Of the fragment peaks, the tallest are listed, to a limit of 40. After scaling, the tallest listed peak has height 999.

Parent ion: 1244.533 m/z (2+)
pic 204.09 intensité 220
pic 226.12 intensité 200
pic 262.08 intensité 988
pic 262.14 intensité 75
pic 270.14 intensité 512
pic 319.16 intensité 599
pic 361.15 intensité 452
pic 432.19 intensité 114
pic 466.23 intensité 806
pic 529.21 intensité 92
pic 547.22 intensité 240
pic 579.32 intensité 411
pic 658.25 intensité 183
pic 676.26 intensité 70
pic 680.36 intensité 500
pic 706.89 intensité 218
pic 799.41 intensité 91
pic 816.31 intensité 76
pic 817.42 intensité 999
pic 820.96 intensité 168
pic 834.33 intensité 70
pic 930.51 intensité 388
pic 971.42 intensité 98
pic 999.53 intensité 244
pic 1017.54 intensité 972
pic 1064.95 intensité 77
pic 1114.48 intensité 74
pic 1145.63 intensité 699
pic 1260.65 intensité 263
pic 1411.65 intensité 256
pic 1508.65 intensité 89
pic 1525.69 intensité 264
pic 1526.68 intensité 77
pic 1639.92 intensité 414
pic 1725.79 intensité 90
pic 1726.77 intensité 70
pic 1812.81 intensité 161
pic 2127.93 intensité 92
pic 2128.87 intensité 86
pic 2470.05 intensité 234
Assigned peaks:
- 262.08: b2
- 262.14: y2
- 319.16: y3
- 361.15: b3
- 432.19: b4
- 466.23: y4
- 529.21: b5-H2O
- 547.22: b5
- 579.32: y5
- 658.25: b6-H2O
- 676.26: b6
- 680.36: y6
- 799.41: y7-H2O
- 816.31: b8-H2O
- 817.42: y7
- 834.33: b8
- 930.51: y8
- 971.42: y17++
- 999.53: y9-H2O
- 1017.54: y9
- 1145.63: y10
- 1260.65: y11
- 1411.65: y12
- 1508.65: y13-NH3
- 1525.69: y13
- 1725.79: y15
- 1812.81: y16
- 2127.93: y19
What it could be:
* TC[Carbamidomethyl]VADESAENC[Trioxidation]DKSLHTLFGDK 90%
Mods: carbamidomethylation on C2 and trioxidation on C11 | Formula: C100H158N28O42S2 | Theoretical neutral mass: 2487.0530 Da | Matched intensity: 80% | Backbone bonds with an ion: 19 of 21 | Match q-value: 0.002 | Protein: Albumin (ALB, P02768) | Location: 76-97 | Organism: Homo sapiens | Neutral mass: 2487.051 Da

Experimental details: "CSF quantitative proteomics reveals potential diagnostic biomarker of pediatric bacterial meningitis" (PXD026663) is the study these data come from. Origin (species): Homo sapiens. CSF 50 ul, RapigestSF denaturation, DTT reduction, IAM alkylation, overnight trypsin digestion, desalting; nanoLC (EASY-nLC 1000) Q Exactive Plus, 120 min gradient, DDA HCD. Sample details: material: cerebrospinal fluid. Enzyme used for proteolysis: trypsin. These are deconvoluted peaks, so an ion of higher charge, the precursor included, can appear at its 1+ m/z.